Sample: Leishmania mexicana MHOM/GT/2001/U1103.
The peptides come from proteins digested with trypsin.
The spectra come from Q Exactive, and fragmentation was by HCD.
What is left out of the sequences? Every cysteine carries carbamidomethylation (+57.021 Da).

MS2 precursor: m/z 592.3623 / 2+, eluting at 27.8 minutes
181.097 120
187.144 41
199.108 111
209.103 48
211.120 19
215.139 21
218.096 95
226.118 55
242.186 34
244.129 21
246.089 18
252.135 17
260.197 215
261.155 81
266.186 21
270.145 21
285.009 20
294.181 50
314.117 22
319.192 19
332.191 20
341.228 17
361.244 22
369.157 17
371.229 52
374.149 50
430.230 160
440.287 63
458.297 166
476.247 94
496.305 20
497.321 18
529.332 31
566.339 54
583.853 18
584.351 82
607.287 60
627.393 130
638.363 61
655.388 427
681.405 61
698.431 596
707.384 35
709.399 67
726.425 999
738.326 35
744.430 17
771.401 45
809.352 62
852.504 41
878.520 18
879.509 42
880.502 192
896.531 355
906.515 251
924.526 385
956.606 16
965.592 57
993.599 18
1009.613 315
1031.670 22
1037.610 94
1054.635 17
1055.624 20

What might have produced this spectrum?
RALVGSAAPTIK, 0.99

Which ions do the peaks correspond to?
{"int. PT-H2O": 181.097, "int. TI-CO": 187.144, "int. PT": 199.108, "b2-NH3": 211.120, "int. TI": 215.139, "int. VGS-H2O": 226.118, "y2-H2O": 242.186, "int. VGS": 244.129, "int. APT-H2O": 252.135, "y2": 260.197, "int. APT": 270.145, "b7-H2O++": 319.192, "b3": 341.228, "y3": 361.244, "y4-H2O": 440.287, "y4": 458.297, "b5": 497.321, "y5": 529.332, "b6-H2O": 566.339, "p-NH3++": 583.853, "b6": 584.351, "a7": 627.393, "b7-NH3": 638.363, "b7": 655.388, "a8": 698.431, "b8-NH3": 709.399, "b8": 726.425, "y8": 744.430, "a10": 896.531, "b10-H2O": 906.515, "b10": 924.526, "a11": 1009.613, "b11": 1037.610}

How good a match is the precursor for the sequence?
Compared with the calculated m/z (592.3615), the error amounts to +1.3 ppm.

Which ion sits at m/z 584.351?
The peak at m/z 584.351 is b6: the first 6 residues (RALVGS), charge 1+.